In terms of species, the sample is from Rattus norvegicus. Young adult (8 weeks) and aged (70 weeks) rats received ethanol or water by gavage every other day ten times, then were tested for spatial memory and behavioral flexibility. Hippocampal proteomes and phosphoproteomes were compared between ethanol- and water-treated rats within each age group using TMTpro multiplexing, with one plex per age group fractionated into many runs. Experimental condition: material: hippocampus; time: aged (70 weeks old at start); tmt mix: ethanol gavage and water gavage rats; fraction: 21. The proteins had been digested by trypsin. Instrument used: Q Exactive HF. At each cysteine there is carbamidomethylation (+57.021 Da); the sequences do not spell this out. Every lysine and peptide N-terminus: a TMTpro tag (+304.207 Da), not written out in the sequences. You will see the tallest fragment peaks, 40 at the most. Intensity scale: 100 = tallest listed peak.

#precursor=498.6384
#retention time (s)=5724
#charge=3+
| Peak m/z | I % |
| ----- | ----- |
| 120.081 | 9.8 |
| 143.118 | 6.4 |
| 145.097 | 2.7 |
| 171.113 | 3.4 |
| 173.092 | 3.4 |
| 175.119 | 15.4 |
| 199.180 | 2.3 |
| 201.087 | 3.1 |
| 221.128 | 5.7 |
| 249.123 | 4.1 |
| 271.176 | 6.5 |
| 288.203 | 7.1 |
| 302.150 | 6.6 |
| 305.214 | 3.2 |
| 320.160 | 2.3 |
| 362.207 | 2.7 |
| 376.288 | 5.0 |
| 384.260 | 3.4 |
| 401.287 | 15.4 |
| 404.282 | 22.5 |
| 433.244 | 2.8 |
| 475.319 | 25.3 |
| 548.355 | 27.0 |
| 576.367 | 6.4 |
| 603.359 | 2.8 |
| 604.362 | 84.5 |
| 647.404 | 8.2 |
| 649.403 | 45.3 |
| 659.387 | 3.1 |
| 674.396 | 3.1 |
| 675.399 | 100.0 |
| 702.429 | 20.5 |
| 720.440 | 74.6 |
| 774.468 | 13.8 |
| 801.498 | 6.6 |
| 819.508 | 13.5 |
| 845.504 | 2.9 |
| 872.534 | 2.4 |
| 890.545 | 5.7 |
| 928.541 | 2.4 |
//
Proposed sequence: VAEAVATFLIR - 0.99
PTMs: only the fixed ones
Molecular formula: C63[13C]7H117N15[15N]2O18
Calculated monoisotopic mass: 1492.8938 Da
Matched intensity: 98%
Cleavages seen: 10 of 10
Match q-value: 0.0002
Protein match: Protein phosphatase methylesterase 1 (Ppme1, Q4FZT2)
Position in protein: 359-369
Species: Rattus norvegicus
Measured neutral mass: 1492.893 Da
Labelled peaks: 675.399 b4+, 604.362 b3+, 720.440 y6+, 649.403 y5+, 548.355 y4+, 475.319 b2+, 404.282 b1+, 702.429 y6-H2O+, 175.119 y1+, 401.287 y3+, 774.468 b5+, 819.508 y7+, 120.081 Imm-F, 647.404 a4+, 288.203 y2+, 801.498 y7-H2O+, 302.150 int. ATF-H2O, 271.176 y2-NH3+, 576.367 a3+, 143.118 int. AV-CO, 221.128 int. TF-CO, 890.545 y8+, 376.288 a1+, 249.123 int. TF, 384.260 y3-NH3+, 171.113 int. AV, 173.092 int. AT, 305.214 tag ion, 201.087 int. AE, 845.504 b6+, 433.244 int. ATFL, 362.207 int. TFL, 145.097 int. AT-CO, 872.534 y8-H2O+, 928.541 b7-H2O+, 320.160 int. ATF